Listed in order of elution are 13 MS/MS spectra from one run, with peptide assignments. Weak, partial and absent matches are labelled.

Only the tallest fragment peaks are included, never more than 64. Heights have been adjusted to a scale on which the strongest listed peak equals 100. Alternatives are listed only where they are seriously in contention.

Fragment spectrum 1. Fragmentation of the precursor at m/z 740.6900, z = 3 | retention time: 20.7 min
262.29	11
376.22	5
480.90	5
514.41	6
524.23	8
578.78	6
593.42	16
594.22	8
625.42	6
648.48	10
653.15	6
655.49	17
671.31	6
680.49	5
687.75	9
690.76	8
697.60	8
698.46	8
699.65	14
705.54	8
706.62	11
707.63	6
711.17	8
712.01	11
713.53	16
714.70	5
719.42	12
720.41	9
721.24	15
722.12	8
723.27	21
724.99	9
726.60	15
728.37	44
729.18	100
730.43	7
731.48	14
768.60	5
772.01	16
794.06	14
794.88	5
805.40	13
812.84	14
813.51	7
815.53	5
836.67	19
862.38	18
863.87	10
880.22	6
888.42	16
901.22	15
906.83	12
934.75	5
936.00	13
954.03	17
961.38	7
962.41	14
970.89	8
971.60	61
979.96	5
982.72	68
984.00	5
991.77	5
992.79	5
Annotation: 262.29 -> y2, 524.23 -> y9++, 653.15 -> y11++, 655.49 -> y16+++, 721.24 -> y12++, 772.01 -> y13++, 805.40 -> y7, 836.67 -> y14++, 888.42 -> a7, 901.22 -> y15++, 979.96 -> b16++, 982.72 -> y16++
Putative peptide: QKYEETHAE[Carbamidomethyl]LEASQKESR [very weak, 30%] or QKYEETH[Carbamidomethyl]AELEASQKESR [very weak, 20%] or QKYEETHAELEASQK[Carbamidomethyl]ESR [very weak, 10%] or QKYEETHAELEASQKE[Carbamidomethyl]SR [very weak, 5%] or other [very weak, 35%]
These differ only in where the modification sits.

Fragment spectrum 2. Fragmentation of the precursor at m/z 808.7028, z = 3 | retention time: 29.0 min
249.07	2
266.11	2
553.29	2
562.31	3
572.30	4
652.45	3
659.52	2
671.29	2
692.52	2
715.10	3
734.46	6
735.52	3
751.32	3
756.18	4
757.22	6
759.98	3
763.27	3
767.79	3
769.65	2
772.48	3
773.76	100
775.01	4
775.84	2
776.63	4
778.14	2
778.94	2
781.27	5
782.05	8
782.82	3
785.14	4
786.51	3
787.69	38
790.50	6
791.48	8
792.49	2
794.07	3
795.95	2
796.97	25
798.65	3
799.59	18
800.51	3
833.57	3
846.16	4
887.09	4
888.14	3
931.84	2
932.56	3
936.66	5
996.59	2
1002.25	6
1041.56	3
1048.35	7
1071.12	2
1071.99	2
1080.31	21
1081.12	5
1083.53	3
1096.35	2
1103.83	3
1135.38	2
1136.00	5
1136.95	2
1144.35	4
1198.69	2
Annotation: none
Putative peptide: unidentified

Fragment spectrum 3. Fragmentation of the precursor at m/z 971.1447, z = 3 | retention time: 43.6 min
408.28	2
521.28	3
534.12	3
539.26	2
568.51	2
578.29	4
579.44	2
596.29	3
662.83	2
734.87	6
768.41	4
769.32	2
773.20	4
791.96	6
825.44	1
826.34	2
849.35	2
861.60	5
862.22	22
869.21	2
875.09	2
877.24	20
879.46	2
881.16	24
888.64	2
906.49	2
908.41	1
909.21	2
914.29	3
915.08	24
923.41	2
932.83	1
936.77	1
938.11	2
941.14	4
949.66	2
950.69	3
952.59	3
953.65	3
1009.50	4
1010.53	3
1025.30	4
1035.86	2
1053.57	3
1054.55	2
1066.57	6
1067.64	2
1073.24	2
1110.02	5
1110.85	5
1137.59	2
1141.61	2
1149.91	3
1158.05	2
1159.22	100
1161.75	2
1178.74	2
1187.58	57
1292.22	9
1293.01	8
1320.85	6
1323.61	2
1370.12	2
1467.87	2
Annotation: none
Putative peptide: no confident match

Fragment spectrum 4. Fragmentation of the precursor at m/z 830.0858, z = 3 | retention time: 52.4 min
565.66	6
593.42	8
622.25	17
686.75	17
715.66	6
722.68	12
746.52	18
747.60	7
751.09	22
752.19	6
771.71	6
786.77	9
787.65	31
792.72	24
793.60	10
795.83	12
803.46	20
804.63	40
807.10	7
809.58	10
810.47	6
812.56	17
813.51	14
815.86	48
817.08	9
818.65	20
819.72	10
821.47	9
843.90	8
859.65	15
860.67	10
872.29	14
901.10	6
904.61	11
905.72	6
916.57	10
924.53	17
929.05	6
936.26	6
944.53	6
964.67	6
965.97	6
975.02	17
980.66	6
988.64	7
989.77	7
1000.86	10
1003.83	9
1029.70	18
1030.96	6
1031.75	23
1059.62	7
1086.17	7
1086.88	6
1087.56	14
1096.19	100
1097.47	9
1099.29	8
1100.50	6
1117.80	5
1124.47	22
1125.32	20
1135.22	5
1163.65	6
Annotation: 746.52 -> y7, 747.60 -> y7 13C, 751.09 -> b12++, 815.86 -> b13++, 859.65 -> y15++ or y8, 872.29 -> b14++, 929.05 -> b15++, 964.67 -> b16++, 988.64 -> y9, 1030.96 -> y18++
Putative peptide: [Carbamidomethyl]-IKELTERAEDEEEINAELTAK [very weak, 15%] or IKELTERAEDE[Carbamidomethyl]EEINAELTAK [very weak, 15%] or IKE[Carbamidomethyl]LTERAEDEEEINAELTAK [very weak, 10%] or IKELTERAED[Carbamidomethyl]EEEINAELTAK [very weak, 10%] or other [weak, 50%]
These differ only in where the modification sits.

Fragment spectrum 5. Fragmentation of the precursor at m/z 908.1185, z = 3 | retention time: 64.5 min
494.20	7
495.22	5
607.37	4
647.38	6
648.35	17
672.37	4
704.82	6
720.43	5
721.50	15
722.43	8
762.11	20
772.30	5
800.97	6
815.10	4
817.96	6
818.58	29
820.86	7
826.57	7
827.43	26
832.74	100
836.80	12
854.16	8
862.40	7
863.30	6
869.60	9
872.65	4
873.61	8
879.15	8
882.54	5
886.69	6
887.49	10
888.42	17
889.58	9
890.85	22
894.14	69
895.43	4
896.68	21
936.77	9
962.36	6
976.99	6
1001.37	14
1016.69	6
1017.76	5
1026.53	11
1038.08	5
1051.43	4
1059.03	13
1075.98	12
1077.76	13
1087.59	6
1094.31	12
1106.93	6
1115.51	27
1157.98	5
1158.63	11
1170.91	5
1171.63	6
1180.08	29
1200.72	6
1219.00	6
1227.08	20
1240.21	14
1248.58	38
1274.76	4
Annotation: 494.20 -> b4, 607.37 -> b5, 672.37 -> y5, 762.11 -> b13++, 818.58 -> b14++, 832.74 -> y21+++, 836.80 -> y14++, 854.16 -> b15++, 887.49 -> y7, 936.77 -> y16++, 1001.37 -> y17++, 1016.69 -> y8, 1017.76 -> y8 13C, 1051.43 -> b9, 1075.98 -> b19++, 1087.59 -> y9, 1115.51 -> y19++, 1180.08 -> y20++, 1200.72 -> y10, 1248.58 -> y21++, 1274.76 -> b22++
Putative peptide: VQHELDEAEERADIAESQVNK[Carbamyl]LR [strong, 85%] or other [very weak, 15%]
Elemental formula: C112H184N36O43
Calculated monoisotopic mass: 2721.3318 Da
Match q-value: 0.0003

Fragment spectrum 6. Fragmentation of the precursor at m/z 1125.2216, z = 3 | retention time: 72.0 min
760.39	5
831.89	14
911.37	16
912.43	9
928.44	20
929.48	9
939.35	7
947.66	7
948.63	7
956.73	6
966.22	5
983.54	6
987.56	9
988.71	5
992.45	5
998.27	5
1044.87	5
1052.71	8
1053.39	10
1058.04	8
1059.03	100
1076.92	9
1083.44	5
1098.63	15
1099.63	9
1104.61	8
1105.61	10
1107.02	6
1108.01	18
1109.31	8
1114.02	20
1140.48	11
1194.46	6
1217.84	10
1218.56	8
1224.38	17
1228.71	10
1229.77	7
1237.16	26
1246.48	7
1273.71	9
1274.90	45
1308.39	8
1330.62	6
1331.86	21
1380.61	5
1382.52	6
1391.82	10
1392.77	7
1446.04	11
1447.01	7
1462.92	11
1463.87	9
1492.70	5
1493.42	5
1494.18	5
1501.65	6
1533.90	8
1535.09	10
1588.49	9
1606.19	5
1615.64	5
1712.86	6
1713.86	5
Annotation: 760.39 -> y7, 831.89 -> y15++, 911.37 -> b7-NH3, 912.43 -> b7-NH3 13C, 928.44 -> b7, 929.48 -> b7 13C, 987.56 -> y9, 988.71 -> y9 13C, 1076.92 -> b29+++, 1098.63 -> y10-NH3, 1099.63 -> y10-NH3 13C, 1140.48 -> b9, 1228.71 -> y11, 1229.77 -> y11 13C, 1391.82 -> y12, 1392.77 -> y12 13C, 1462.92 -> y13, 1463.87 -> y13 13C, 1533.90 -> y14, 1535.09 -> y14 13C, 1712.86 -> b15, 1713.86 -> b15 13C
Putative peptide: [Carbamidomethyl]-QREEQAEPDGTEVADKAAYLQNLNSADLLK [very weak, 15%] or QRE[Carbamidomethyl]EQAEPDGTEVADKAAYLQNLNSADLLK [very weak, 5%] or QREE[Carbamidomethyl]QAEPDGTEVADKAAYLQNLNSADLLK [very weak, 5%] or QREEQAE[Carbamidomethyl]PDGTEVADKAAYLQNLNSADLLK [very weak, 5%] or other [moderate, 70%]
These differ only in where the modification sits.

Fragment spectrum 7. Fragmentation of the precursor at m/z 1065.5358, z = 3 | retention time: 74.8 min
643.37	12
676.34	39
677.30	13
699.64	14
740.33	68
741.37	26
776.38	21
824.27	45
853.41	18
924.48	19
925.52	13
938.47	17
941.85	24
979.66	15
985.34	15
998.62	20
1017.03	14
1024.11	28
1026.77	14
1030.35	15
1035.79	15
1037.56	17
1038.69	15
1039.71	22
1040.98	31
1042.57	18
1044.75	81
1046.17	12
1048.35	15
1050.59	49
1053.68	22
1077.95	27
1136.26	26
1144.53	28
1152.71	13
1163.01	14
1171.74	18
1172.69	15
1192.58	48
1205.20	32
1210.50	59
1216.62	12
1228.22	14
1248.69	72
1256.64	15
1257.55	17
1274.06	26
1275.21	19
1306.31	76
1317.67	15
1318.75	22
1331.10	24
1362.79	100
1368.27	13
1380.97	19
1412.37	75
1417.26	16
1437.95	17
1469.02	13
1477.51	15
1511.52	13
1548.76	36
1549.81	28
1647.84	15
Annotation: 643.37 -> y5, 740.33 -> y6, 741.37 -> y6 13C, 824.27 -> y14++, 853.41 -> y7, 924.48 -> y8, 925.52 -> y8 13C, 1017.03 -> b20-H2O++, 1040.98 -> y18++, 1136.26 -> b22++, 1144.53 -> y10, 1171.74 -> b23++, 1228.22 -> b24++, 1256.64 -> y11-NH3, 1317.67 -> b14-H2O, 1380.97 -> b27++, 1548.76 -> b16
Putative peptide: TTGIVLDSGDGVT[Dehydrated]HNVPIYEGYALPHAIM[Oxidation]R [very weak, 10%] or TTGIVLD[Dehydrated]SGDGVTHNVPIYEGYALPHAIM[Oxidation]R [very weak, 5%] or T[Dehydrated]TGIVLDSGDGVTHNVPIYEGYALPHAIM[Oxidation]R [very weak, 5%] or TT[Dehydrated]GIVLDSGDGVTHNVPIYEGYALPHAIM[Oxidation]R [very weak, 5%] or other [moderate, 75%]
These differ only in where the modification sits.

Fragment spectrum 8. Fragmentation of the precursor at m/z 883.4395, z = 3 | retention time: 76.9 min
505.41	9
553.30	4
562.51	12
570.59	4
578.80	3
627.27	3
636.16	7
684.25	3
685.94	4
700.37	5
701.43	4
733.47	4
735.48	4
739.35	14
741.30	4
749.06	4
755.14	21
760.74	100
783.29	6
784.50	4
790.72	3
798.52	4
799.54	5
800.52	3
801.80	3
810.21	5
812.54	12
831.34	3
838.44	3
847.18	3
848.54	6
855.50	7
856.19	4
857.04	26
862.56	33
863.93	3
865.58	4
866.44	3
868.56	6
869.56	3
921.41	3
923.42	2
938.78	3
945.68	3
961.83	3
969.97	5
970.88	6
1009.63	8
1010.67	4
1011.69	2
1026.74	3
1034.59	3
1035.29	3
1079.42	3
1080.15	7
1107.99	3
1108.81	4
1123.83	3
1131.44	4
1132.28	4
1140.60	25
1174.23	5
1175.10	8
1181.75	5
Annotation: 505.41 -> y8++, 562.51 -> b10++ or y9++, 700.37 -> y5, 799.54 -> y6, 800.52 -> y6 13C, 1009.63 -> y8, 1010.67 -> y8 13C
Putative peptide: C[Carbamidomethyl]IIPN[Ammonia-loss]ETKSPGVMDNPLVM[Oxidation]HQLR [weak, 50%] or C[Carbamidomethyl]IIPN[Ammonia-loss]ETKSPGVMDNP[Oxidation]LVMHQLR [very weak, 20%] or other [very weak, 30%]
These differ only in where the modification sits.

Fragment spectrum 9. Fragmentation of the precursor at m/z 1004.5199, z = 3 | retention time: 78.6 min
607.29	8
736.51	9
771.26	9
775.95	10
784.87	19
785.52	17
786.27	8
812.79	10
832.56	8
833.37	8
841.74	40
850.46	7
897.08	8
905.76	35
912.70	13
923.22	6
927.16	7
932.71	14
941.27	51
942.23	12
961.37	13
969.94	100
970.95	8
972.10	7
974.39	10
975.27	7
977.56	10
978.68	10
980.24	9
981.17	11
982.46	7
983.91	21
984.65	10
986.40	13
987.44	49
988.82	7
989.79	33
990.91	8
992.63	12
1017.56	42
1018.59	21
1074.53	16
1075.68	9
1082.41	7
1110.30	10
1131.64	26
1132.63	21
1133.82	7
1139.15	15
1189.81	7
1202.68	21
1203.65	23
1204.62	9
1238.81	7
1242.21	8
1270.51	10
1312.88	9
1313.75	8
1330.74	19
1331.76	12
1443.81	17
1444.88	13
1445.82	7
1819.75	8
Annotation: 607.29 -> y6, 736.51 -> y7, 775.95 -> b14-H2O++, 784.87 -> b14++, 841.74 -> b15++, 905.76 -> b16++, 941.27 -> b17++, 1017.56 -> y10, 1018.59 -> y10 13C, 1082.41 -> b20++, 1131.64 -> y11, 1132.63 -> y11 13C, 1202.68 -> y12, 1238.81 -> b23++, 1270.51 -> y24++, 1330.74 -> y13, 1331.76 -> y13 13C, 1443.81 -> y14, 1444.88 -> y14 13C
Putative peptide: KDQTPGK[Carbamidomethyl]GTLEDQIIQANPALEAFGNAK [very weak, 10%] or [Carbamidomethyl]-KDQTPGKGTLEDQIIQANPALEAFGNAK [very weak, 5%] or KDQTPGKGTLED[Carbamidomethyl]QIIQANPALEAFGNAK [very weak, 5%] or KDQTPGKGTLE[Carbamidomethyl]DQIIQANPALEAFGNAK [very weak, 5%] or other [moderate, 75%]
These differ only in where the modification sits.

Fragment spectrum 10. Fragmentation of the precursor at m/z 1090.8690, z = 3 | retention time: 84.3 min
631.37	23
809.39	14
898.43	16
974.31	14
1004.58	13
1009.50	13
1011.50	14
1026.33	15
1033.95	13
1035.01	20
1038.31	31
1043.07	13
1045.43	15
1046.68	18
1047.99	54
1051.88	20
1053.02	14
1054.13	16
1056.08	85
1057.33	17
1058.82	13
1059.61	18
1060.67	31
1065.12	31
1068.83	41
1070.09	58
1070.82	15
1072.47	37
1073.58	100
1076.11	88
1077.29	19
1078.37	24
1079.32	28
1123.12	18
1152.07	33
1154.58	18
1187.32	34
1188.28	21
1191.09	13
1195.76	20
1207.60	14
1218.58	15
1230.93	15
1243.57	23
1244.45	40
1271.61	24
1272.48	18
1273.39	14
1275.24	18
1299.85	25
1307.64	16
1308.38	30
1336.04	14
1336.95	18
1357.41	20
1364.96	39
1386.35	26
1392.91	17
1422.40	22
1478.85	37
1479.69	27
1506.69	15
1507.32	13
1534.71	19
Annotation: none
Putative peptide: no peptide assigned

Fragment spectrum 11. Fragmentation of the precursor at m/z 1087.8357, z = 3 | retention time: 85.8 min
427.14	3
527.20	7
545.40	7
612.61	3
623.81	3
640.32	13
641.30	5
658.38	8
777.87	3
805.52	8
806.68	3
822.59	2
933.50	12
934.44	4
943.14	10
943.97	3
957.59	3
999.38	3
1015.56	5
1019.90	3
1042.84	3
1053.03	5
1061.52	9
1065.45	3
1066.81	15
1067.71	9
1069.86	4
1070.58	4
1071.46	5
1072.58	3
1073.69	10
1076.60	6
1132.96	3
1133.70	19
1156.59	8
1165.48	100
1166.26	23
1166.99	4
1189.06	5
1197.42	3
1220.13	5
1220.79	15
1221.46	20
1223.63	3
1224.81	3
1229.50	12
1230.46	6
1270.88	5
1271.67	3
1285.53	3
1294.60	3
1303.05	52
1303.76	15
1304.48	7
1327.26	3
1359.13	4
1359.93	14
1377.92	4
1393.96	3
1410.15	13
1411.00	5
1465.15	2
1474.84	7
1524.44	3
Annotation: 527.20 -> b4-H2O, 545.40 -> b4, 640.32 -> b5-H2O, 641.30 -> b5-H2O 13C, 658.38 -> b5, 805.52 -> b6, 806.68 -> b6 13C, 933.50 -> b7, 934.44 -> b7 13C, 943.14 -> y17++, 957.59 -> y8, 1165.48 -> y21++, 1223.63 -> y10, 1224.81 -> y10 13C, 1229.50 -> y22++, 1303.05 -> y23++, 1377.92 -> b11, 1393.96 -> y12, 1410.15 -> y25++
Putative peptide: [Carbamidomethyl]-C[Carbamidomethyl]PETLFQPSFIGM[Oxidation]ESAGIHETTYNSIMK [very weak, 35%] or other [moderate, 65%]

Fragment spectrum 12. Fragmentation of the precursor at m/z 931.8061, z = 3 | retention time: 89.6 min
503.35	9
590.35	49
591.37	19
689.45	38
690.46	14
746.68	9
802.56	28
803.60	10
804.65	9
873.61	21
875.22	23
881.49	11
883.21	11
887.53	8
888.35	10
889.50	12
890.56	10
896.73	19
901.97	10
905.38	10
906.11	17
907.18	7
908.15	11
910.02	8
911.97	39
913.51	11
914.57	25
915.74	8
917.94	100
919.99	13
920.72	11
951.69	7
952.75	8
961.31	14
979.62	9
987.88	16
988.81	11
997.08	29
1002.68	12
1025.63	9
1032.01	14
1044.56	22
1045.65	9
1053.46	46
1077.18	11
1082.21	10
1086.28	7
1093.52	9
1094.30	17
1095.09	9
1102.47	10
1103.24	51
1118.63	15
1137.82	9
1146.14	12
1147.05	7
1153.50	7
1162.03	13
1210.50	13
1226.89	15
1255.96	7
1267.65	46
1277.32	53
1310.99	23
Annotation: 503.35 -> y4, 590.35 -> y5, 591.37 -> y5 13C, 689.45 -> y6, 690.46 -> y6 13C, 746.68 -> b13++, 802.56 -> y7, 803.60 -> y7 13C, 873.61 -> y8, 887.53 -> b15-H2O++, 896.73 -> b15++, 908.15 -> y15++, 951.69 -> y16++, 979.62 -> b9, 1002.68 -> y9, 1053.46 -> b18++, 1102.47 -> b19++, 1146.14 -> b20++, 1162.03 -> y20++, 1210.50 -> b21++, 1267.65 -> y22-H2O++
Putative peptide: LQTESGEFSRQLDEK[Carbamyl]EALVSQLSR [very weak, 35%] or other [moderate, 65%]

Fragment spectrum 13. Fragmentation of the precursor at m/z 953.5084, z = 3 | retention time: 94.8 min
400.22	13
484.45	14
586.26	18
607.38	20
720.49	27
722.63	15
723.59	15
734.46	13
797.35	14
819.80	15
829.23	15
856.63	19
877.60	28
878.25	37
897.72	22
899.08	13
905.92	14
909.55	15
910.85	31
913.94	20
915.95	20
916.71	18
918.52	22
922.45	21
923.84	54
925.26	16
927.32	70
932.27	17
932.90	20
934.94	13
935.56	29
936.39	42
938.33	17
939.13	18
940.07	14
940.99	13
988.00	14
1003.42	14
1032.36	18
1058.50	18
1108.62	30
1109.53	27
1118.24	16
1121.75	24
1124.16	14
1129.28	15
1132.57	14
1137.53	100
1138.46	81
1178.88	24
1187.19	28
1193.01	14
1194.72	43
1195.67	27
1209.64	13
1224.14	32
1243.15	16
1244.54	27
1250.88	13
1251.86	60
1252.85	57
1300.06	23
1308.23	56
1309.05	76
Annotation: none
Putative peptide: unknown

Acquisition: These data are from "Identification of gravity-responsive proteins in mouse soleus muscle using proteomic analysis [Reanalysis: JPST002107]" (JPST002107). The sample originates from Mus musculus. Proteomic study of mouse soleus muscle under altered gravity (spaceflight, hypergravity and hindlimb unloading) to find gravity-responsive proteins linked to muscle and bone loss. Muscles from male C57BL/6J mice were analysed against matched controls, and soluble and insoluble protein fractions appear to have been measured separately. Sample details: strain: C57BL/6J; material: soleus muscle; treatment: hindlimb unloading. Enzyme used for proteolysis: trypsin. Analysis was carried out on LTQ Orbitrap Elite. Expect fragment mass errors of up to 0.5 m/z.